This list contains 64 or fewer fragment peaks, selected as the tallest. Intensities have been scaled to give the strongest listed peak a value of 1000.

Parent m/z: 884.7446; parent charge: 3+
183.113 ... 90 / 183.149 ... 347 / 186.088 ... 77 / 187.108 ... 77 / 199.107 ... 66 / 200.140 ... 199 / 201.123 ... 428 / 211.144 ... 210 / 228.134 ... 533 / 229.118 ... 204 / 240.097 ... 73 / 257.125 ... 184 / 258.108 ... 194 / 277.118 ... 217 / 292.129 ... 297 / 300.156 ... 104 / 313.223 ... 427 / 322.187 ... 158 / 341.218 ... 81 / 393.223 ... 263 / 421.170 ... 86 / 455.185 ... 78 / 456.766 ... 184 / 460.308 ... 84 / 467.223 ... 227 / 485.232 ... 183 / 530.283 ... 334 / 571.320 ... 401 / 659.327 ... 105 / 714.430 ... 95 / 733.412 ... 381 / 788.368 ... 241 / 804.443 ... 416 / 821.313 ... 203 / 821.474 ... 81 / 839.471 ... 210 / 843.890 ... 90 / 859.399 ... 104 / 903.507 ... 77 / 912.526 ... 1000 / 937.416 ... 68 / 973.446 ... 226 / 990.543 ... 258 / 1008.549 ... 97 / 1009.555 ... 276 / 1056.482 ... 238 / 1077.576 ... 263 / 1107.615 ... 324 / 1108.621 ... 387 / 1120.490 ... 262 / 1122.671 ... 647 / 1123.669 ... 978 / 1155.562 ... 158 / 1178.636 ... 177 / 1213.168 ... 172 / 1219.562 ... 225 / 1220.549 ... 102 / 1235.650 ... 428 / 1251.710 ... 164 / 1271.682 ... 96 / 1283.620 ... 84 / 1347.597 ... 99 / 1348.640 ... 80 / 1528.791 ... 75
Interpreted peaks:
a3	200.14
b3	228.13
y2	322.19
b4	341.22
y3	393.22
y4	530.28
y5	659.33
y6	788.37
y15++	843.89
y7	859.40
y8	973.45
y9-CH4SO	1056.48
y9	1120.49
y10	1219.56
y11-CH4SO	1283.62
y11	1347.60
Peptide: IGGIFEYADGPNAQVM[Oxidation]NAEEHAFR
Match probability: 99%
Molecular formula: C116H170N32O38S; Theoretical neutral mass: 2651.2075 Da; Share of listed intensity explained: 22%; Source protein: Glutamate receptor ionotropic, kainate 3 (Grik3, B1AS29); Protein's organism: Mus musculus; Observed mass: 2651.212 Da; Order not fixed by the main ion series: I1-G3, F5-D9, G10-A13, F23-R24
Apparently also in the isolation window: KLAQQYYLVYQEPIPTAQLVQR (3+, m/z 883.82): b3 313.22, y6 714.43, y8 912.53, b8 1008.55, b9 1107.62, y11 1251.71

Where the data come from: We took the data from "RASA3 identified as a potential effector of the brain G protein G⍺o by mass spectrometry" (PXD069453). The sample under study is from Mus musculus. Enzyme used for proteolysis: trypsin. MS used: Q Exactive Plus.